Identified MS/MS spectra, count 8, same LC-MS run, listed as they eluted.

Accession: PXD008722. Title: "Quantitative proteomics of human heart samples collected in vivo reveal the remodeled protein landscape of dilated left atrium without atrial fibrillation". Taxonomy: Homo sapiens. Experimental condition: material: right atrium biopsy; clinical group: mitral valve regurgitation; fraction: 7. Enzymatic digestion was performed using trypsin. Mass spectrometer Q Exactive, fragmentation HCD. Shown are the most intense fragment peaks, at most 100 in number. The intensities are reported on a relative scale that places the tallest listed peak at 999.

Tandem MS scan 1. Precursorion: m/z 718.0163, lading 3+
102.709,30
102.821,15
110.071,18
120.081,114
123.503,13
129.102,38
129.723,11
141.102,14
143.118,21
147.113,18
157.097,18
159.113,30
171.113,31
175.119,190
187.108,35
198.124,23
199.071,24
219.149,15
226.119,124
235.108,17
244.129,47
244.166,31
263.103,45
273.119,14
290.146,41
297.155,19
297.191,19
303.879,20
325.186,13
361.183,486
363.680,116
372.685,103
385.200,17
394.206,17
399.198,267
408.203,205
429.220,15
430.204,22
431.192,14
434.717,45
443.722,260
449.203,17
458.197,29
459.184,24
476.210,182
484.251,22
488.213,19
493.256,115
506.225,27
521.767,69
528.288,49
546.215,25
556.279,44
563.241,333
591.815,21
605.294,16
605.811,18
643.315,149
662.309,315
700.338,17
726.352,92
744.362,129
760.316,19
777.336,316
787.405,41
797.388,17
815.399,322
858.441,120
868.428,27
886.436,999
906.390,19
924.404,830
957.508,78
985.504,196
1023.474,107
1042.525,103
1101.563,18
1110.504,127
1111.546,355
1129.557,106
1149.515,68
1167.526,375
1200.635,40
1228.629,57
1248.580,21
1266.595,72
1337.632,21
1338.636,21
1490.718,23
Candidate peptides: {"RGTGGVDTAAVGSVFDVSN[+0.9840]ADR": "firm"}
Marked peaks: 886.436: b10 | 924.404: y8 | 361.183: y3 | 1167.526: y11 | 1111.546: b13-H2O | 563.241: y5 | 815.399: b9 | 777.336: y7 | 662.309: y6 | 399.198: b9-H2O++ | 443.722: b10++ | 408.203: b9++ | 985.504: b11 | 175.119: y1 | 476.210: y4 | 643.315: b7 | 744.362: b8 | 1110.504: y10 | 226.119: internal-TAA-H2O | 858.441: a10 | 363.680: b8-H2O++ | 493.256: b11++ | 120.081: immonium F | 1023.474: y9 | 1129.557: b13 | 1042.525: b12 | 372.685: b8++ | 726.352: b8-H2O | 957.508: a11 | 1266.595: y12 | 521.767: b12++ | 1149.515: y11-H2O | 1228.629: b14 | 528.288: b6 | 244.129: internal-TAA | 263.103: internal-FD | 434.717: b10-H2O++ | 556.279: b13-H2O++ | 290.146: y2 | 787.405: a9 | 1200.635: a14 | 129.102: internal-GV-CO | 187.108: internal-SV | 171.113: internal-AV | 159.113: internal-SV-CO | 458.197: y4-H2O | 868.428: b10-H2O | 546.215: y5-NH3 | 459.184: y4-NH3 | 1490.718: b16 | 484.251: b11-H2O++ | 1248.580: y12-H2O | 1338.636: y13 M+1 | 143.118: internal-AV-CO | 1337.632: y13 | 906.390: y8-H2O | 760.316: y7-NH3 | 157.097: internal-GV | 605.811: b14-H2O++ | 1101.563: a13 | 797.388: b9-H2O | 449.203: internal-SVFD | 235.108: internal-FD-CO | 429.220: b5 | 273.119: y2-NH3

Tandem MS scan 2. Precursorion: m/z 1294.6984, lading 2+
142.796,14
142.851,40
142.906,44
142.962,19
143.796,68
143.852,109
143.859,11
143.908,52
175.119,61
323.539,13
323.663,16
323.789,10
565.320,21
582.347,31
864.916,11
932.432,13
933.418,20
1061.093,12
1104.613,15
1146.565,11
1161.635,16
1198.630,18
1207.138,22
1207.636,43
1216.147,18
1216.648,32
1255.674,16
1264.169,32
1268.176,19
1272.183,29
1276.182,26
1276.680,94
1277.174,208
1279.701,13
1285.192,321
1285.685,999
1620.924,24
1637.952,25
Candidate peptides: {"QHNSGPNSKPVVSFIAGLTAPPGRR selected as M+1": "good"}
Marked peaks: 1285.685: prec-NH3++ | 1285.192: prec-H2O++ | 175.119: y1 | 1207.636: b24++ M+1 | 582.347: y5 | 1637.952: y16 | 1620.924: y16-NH3 | 1207.138: b24++ | 565.320: y5-NH3 | 933.418: b9-NH3 | 1198.630: b24-NH3++ | 1161.635: y23++ | 1104.613: y22++ | 932.432: b9-H2O | 1061.093: y21++ | 1146.565: b11

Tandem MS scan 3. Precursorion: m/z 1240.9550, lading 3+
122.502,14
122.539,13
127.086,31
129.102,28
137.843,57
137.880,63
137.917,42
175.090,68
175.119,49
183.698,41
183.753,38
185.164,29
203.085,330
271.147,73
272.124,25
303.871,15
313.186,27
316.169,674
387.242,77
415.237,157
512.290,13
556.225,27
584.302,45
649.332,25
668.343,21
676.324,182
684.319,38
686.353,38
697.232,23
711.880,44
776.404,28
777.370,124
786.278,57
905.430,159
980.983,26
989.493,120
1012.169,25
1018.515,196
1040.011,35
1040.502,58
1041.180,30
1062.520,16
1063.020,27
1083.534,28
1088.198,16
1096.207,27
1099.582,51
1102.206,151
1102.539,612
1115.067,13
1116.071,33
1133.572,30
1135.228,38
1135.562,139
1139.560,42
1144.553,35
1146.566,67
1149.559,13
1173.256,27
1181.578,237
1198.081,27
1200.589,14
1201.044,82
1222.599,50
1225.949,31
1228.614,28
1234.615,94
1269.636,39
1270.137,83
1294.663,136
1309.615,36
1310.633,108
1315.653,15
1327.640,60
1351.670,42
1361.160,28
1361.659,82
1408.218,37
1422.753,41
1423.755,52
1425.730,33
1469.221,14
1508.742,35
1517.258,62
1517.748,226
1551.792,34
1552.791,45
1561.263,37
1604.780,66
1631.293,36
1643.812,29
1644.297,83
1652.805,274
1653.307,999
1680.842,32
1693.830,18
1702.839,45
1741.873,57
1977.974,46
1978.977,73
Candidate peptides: {"AMIVPSSPSKTPEEVSTPAEEEKLYLQTPTSSER selected as M+2": "firm"}
Marked peaks: 1653.307: y30++ M+1 | 316.169: b3 | 203.085: b2 | 1652.805: y30++ | 1181.578: y10 | 1517.748: y27++ M+1 | 1018.515: y9 | 676.324: y6 | 905.430: y8 | 415.237: b4 | 1135.562: y31+++ M+1 | 1294.663: y11 | 777.370: y7 | 989.493: y17++ | 1310.633: y23++ | 1234.615: prec-NH3+++ | 1270.137: b24++ M+1 | 1644.297: y30-NH3++ | 1361.659: y24++ M+1 | 387.242: a4 | 1978.977: y17 M+1 | 175.090: a2 | 1517.258: y27++ | 1741.873: b17 | 1423.755: y12 M+1 | 1099.582: b11 | 175.119: y1 | 1977.974: y17 | 584.302: internal-PSSPSK | 1552.791: y13 M+1 | 711.880: y12++ | 1422.753: y12 | 1269.636: b24++ | 1135.228: y31+++ | 686.353: b7 | 684.319: internal-PAEEEK | 1040.011: y18++ | 1508.742: y27-NH3++ | 1551.792: y13 | 1680.842: y14 | 1643.812: y30-H2O++ | 1083.534: y19++ | 1361.160: y24++ | 776.404: y13++ | 556.225: internal-PAEEE | 313.186: internal-PSK | 980.983: y17-NH3++ | 272.124: internal-PSS | 668.343: b7-H2O | 1693.830: y31-NH3++ | 512.290: b5

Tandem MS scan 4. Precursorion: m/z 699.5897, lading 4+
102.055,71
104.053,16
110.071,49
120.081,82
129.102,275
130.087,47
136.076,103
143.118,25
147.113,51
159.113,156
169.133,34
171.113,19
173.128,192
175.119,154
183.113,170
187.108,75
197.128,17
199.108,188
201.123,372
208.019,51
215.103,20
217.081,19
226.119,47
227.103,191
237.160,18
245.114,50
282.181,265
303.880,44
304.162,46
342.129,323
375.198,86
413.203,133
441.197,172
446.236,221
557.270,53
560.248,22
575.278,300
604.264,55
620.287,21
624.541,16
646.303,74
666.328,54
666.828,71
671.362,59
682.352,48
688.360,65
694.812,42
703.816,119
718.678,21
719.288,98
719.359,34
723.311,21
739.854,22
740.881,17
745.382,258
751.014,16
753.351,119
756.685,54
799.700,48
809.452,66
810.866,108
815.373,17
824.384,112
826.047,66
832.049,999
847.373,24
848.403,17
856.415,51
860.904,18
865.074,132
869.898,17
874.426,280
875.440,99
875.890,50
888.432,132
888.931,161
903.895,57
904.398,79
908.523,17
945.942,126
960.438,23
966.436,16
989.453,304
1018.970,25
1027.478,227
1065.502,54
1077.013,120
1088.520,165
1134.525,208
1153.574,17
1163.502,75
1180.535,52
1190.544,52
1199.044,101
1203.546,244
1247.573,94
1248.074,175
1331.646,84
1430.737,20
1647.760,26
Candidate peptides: {"ISVPEDVYDKGC[+57.0215]VKDVDEGLEAAER selected as M+2": "firm"}
Marked peaks: 832.049: y22+++ | 201.123: b2 | 342.129: internal-PED | 989.453: y9 | 575.278: y5 | 874.426: y8 | 282.181: b3-H2O | 745.382: y7 | 1203.546: y11 | 1027.478: y18++ | 446.236: y4 | 1134.525: y20++ | 173.128: a2 | 227.103: internal-PE | 199.108: internal-PE-CO | 1248.074: y22++ M+1 | 441.197: internal-VPED | 183.113: b2-H2O | 1088.520: y10 | 888.931: y16++ M+1 | 159.113: internal-SV-CO | 175.119: y1 | 413.203: internal-SVPE | 865.074: y23+++ | 888.432: y16++ | 945.942: y17++ | 1077.013: y19++ | 824.384: y15++ | 136.076: immonium Y | 1199.044: y21++ | 719.288: internal-PEDVYD | 1247.573: y22++ | 375.198: y3 | 1331.646: y12 | 187.108: internal-SV | 666.828: y12++ M+1 | 102.055: immonium E | 688.360: y6 | 604.264: internal-PEDVY | 756.685: y20+++ | 666.328: y12++ | 557.270: y5-H2O | 1190.544: y21-NH3++ | 856.415: y8-H2O | 799.700: y21+++ | 304.162: y2 | 169.133: internal-VP-CO | 1647.760: y15 | 143.118: internal-GL-CO | 1018.970: y18-NH3++ | 215.103: internal-DV | 171.113: internal-GL | 197.128: internal-VP | 815.373: y15-H2O++

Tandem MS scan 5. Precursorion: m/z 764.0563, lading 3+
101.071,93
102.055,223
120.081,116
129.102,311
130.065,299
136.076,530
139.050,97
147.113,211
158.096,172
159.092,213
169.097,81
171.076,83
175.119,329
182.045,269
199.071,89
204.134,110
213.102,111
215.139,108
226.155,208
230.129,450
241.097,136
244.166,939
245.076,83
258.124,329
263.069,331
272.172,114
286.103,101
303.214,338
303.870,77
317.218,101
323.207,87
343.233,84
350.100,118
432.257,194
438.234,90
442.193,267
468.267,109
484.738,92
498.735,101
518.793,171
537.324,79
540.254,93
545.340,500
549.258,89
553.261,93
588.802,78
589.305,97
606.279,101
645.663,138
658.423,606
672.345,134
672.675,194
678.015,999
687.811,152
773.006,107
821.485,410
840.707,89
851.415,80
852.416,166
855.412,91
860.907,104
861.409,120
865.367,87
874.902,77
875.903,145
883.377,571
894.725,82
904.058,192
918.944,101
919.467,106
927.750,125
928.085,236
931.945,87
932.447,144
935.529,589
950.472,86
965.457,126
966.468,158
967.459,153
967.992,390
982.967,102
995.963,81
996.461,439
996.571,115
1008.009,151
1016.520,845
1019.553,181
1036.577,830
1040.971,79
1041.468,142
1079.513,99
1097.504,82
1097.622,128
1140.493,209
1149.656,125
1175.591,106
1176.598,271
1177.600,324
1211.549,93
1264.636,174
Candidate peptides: {"WAPPKDDGGSEITNYILEKR selected as M+1": "firm"}
Marked peaks: 678.015: y18+++ | 1016.520: y18++ | 1036.577: y8 | 658.423: y5 | 935.529: y7 | 136.076: immonium Y | 545.340: y4 | 230.129: a2 | 821.485: y6 | 967.992: y17++ | 303.214: y2 | 175.119: y1 | 258.124: b2 | 102.055: immonium E | 159.092: immonium W | 1140.493: b11 | 432.257: y3 | 1019.553: y8-NH3 | 518.793: y8++ | 1008.009: y18-NH3++ | 645.663: y17+++ | 1149.656: y9 | 468.267: y7++ | 919.467: y16++ | 553.261: internal-PPKDD | 855.412: y15++ | 438.234: internal-PPKD | 323.207: internal-PPK

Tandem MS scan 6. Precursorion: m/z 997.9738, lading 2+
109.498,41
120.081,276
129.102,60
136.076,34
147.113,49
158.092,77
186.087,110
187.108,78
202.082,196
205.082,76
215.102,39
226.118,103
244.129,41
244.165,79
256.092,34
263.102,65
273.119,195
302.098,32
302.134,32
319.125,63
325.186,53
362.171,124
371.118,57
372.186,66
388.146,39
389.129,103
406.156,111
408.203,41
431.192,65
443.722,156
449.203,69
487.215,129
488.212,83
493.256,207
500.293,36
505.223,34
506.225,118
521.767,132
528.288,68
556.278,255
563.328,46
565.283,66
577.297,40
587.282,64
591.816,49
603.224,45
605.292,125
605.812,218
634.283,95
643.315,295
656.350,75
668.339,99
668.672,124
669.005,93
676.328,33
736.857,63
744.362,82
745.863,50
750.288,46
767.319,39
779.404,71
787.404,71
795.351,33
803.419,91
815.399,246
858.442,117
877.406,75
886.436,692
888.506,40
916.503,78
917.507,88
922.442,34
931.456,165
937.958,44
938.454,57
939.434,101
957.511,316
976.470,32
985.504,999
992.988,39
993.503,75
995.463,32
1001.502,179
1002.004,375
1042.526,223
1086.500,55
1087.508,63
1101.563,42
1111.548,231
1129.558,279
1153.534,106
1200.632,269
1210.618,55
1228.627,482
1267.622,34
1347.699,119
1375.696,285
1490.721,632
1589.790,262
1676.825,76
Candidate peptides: {"RGTGGVDTAAVGSVFDVSNAD": "firm"}
Marked peaks: 985.504: b11 | 886.436: b10 | 1490.721: b16 | 1228.627: b14 | 957.511: a11 | 643.315: b7 | 1375.696: b15 | 1129.558: b13 | 120.081: immonium F | 1200.632: a14 | 1589.790: b17 | 556.278: b13-H2O++ | 815.399: b9 | 1111.548: b13-H2O | 1042.526: b12 | 605.812: b14-H2O++ | 493.256: b11++ | 202.082: internal-SN | 273.119: internal-SNA | 931.456: b20++ | 443.722: b10++ | 521.767: b12++ | 487.215: y5-H2O | 362.171: internal-VFD | 1347.699: a15 | 858.442: a10 | 406.156: y4 | 186.087: internal-NA | 389.129: y4-NH3 | 226.118: internal-TAA-H2O | 744.362: b8 | 187.108: internal-SV | 158.092: internal-NA-CO | 1676.825: b18 | 205.082: y2 | 787.404: a9 | 449.203: internal-SVFD | 528.288: b6 | 372.186: internal-VSNA | 565.283: b13++ | 263.102: internal-FD | 736.857: b16-H2O++ | 319.125: y3 | 1210.618: b14-H2O | 745.863: b16++ | 750.288: y7-NH3 | 603.224: y6-NH3 | 1101.563: a13 | 244.129: internal-TAA | 388.146: y4-H2O | 215.102: internal-VD | 767.319: y7 | 500.293: a6 | 505.223: y5 | 922.442: b20-H2O++ | 302.098: y3-NH3 | 302.134: internal-DVS

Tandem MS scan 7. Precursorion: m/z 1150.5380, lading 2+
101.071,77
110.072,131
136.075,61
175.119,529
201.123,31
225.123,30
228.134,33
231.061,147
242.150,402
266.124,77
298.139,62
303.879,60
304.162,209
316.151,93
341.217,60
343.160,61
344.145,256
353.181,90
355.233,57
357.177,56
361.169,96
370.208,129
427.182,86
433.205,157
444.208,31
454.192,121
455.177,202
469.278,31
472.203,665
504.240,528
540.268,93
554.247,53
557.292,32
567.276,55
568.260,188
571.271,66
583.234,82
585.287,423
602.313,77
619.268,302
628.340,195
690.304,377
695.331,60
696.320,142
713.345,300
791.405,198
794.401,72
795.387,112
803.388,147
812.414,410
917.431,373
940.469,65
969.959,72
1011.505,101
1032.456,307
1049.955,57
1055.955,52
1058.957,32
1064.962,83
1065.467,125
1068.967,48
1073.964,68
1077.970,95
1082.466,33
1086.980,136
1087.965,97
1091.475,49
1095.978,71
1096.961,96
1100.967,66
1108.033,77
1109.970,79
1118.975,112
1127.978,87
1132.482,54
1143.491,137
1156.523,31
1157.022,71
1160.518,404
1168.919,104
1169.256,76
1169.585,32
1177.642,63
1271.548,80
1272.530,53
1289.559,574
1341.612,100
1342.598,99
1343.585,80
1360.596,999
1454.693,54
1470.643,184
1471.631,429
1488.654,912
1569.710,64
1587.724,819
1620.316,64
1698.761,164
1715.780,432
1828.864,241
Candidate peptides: {"N[+0.9840]DLQLQVQAEQDNLADAEER": "firm"}
Marked peaks: 1360.596: y12 | 1488.654: y13 | 1587.724: y14 | 472.203: b4 | 1289.559: y11 | 175.119: y1 | 504.240: y4 | 1715.780: y15 | 1471.631: y13-NH3 | 585.287: b5 | 812.414: b7 | 1160.518: y10 | 242.150: internal-LQ | 690.304: y6 | 917.431: y8 | 1032.456: y9 | 619.268: y5 | 713.345: b6 | 344.145: b3 | 1828.864: y16 | 304.162: y2 | 455.177: b4-NH3 | 568.260: b5-NH3 | 1470.643: y13-H2O | 1698.761: y15-NH3 | 433.205: y3 | 803.388: y7 | 231.061: b2 | 696.320: b6-NH3 | 1143.491: y10-NH3 | 370.208: internal-QLQ | 454.192: b4-H2O | 795.387: b7-NH3 | 1011.505: b9 | 316.151: a3 | 1271.548: y11-H2O | 101.071: immonium Q | 794.401: b7-H2O | 969.959: y17-H2O++ | 940.469: b8 | 1569.710: y14-H2O | 343.160: internal-DNL | 341.217: internal-LQV | 695.331: b6-H2O | 355.233: internal-LQL | 357.177: internal-DLQ | 567.276: b5-H2O | 1272.530: y11-NH3 | 228.134: internal-QV | 557.292: a5 | 469.278: internal-QLQV | 444.208: a4

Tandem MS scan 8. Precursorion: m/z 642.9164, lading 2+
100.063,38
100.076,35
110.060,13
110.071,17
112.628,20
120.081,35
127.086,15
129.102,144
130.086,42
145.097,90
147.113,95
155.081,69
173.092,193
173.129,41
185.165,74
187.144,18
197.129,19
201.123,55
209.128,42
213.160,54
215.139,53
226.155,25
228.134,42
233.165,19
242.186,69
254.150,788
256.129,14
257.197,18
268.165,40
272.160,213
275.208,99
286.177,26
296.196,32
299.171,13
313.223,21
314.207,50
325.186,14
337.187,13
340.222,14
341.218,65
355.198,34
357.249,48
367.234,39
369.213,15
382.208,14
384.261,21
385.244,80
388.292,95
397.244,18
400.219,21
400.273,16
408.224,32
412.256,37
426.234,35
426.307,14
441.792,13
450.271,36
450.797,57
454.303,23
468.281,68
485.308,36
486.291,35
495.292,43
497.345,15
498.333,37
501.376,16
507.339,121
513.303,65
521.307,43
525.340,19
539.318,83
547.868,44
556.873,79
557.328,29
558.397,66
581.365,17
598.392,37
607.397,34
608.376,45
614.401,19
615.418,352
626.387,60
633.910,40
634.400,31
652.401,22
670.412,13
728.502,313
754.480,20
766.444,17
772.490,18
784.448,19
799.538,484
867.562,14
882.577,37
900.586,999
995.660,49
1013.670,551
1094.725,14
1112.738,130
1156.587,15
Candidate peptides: {"ATVLTALGGILKK": "firm"}
Marked peaks: 900.586: y9 | 254.150: b3-H2O | 1013.670: y10 | 799.538: y8 | 615.418: y6 | 728.502: y7 | 272.160: b3 | 173.092: b2 | 129.102: y1-H2O | 1112.738: y11 | 507.339: y10++ | 275.208: y2 | 388.292: y3 | 147.113: y1 | 145.097: a2 | 539.318: b6-H2O | 385.244: b4 | 556.873: y11++ | 185.165: internal-VL-CO | 155.081: b2-H2O | 242.186: internal-LK | 468.281: b5-H2O | 558.397: y5 | 341.218: internal-LGGI | 450.797: y9++ | 201.123: internal-TV | 213.160: internal-VL | 215.139: internal-LT | 314.207: internal-TVL | 995.660: y10-H2O | 357.249: a4 | 547.868: y11-H2O++ | 228.134: internal-LGG | 130.086: y1-NH3 | 173.129: internal-TV-CO | 268.165: internal-LTA-H2O | 633.910: prec-H2O++ | 367.234: b4-H2O | 498.333: y10-H2O++ | 598.392: y6-NH3 | 882.577: y9-H2O | 486.291: b5 | 607.397: y12++ | 296.196: internal-TVL-H2O | 634.400: prec-NH3++ | 557.328: b6 | 286.177: internal-LTA | 652.401: b7-H2O | 784.448: b9 | 197.129: internal-LT-H2O | 187.144: internal-LT-CO | 257.197: y2-H2O | 766.444: b9-H2O | 501.376: y4 | 400.273: y8++ | 1094.725: y11-H2O | 441.792: y9-H2O++ | 299.171: internal-ALGG | 670.412: b7